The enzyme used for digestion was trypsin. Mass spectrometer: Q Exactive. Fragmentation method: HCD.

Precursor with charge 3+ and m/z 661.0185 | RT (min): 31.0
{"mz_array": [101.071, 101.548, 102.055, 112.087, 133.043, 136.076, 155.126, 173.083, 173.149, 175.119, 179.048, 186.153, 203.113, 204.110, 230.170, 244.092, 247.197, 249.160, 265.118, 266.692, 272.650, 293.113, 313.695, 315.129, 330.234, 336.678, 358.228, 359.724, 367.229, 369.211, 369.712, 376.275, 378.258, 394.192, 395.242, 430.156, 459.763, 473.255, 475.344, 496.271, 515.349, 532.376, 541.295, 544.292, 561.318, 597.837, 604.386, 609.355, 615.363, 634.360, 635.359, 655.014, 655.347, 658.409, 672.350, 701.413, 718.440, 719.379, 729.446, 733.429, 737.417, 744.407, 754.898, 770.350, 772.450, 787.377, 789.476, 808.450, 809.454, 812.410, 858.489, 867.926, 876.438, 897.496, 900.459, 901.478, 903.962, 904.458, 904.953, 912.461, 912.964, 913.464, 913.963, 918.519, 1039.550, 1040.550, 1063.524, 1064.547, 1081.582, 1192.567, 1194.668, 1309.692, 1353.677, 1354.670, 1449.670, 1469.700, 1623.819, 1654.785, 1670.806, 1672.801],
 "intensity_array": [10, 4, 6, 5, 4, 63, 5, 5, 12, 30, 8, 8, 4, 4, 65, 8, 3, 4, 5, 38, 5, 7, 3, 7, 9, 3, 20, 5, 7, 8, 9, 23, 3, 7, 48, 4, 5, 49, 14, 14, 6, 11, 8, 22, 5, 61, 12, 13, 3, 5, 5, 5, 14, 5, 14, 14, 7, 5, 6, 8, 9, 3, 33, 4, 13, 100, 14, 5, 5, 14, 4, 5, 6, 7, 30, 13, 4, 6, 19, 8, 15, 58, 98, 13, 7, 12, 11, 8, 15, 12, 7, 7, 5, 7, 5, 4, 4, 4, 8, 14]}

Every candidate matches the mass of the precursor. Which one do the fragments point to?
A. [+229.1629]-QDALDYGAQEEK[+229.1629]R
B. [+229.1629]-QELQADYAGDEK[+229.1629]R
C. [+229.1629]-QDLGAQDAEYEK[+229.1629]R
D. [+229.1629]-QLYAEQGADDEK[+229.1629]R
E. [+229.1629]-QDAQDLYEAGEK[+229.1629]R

Candidate E.

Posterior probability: 0.99
Explained peaks: 175.12 -> y1 | 532.38 -> y2 | 266.69 -> y2(2+) | 718.44 -> y4 | 359.72 -> y4(2+) | 789.48 -> y5 | 395.24 -> y5(2+) | 918.52 -> y6 | 459.76 -> y6(2+) | 1081.58 -> y7 | 541.30 -> y7(2+) | 1194.67 -> y8 | 597.84 -> y8(2+) | 1309.69 -> y9 | 655.35 -> y9(2+) | 719.38 -> y10(2+) | 754.90 -> y11(2+) | 1623.82 -> y12 | 812.41 -> y12(2+) | 358.23 -> b1 | 473.26 -> b2 | 544.29 -> b3 | 672.35 -> b4 | 787.38 -> b5 | 900.46 -> b6 | 1063.52 -> b7 | 1192.57 -> b8 | 1449.67 -> b11 | 903.96 -> b12(2+) | 515.35 -> y2-NH3 | 701.41 -> y4-NH3 | 772.45 -> y5-NH3 | 1064.55 -> y7-NH3 | 770.35 -> b5-NH3 | 330.23 -> a1 | 655.01 -> p-H2O(3+) | 244.09 -> QD internal | 265.12 -> YE-CO internal | 293.11 -> YE internal | 315.13 -> DAQ internal | 430.16 -> DAQD internal | 615.36 -> AGEK[+229.1629] internal | 101.07 -> imm(Q) | 102.06 -> imm(E) | 112.09 -> imm(R-NH3) | 136.08 -> imm(Y) | 230.17 -> cleaved tag | 904.46 -> b12(2+) isotope
Likely co-fragmented peptide: [+229.1629]-HELQANC[+57.0215]YEEVK[+229.1629] (3+), giving 376.28 -> y1 | 475.34 -> y2 | 496.27 -> b2 | 604.39 -> y3 | 609.36 -> b3 | 733.43 -> y4 | 737.42 -> b4 | 808.45 -> b5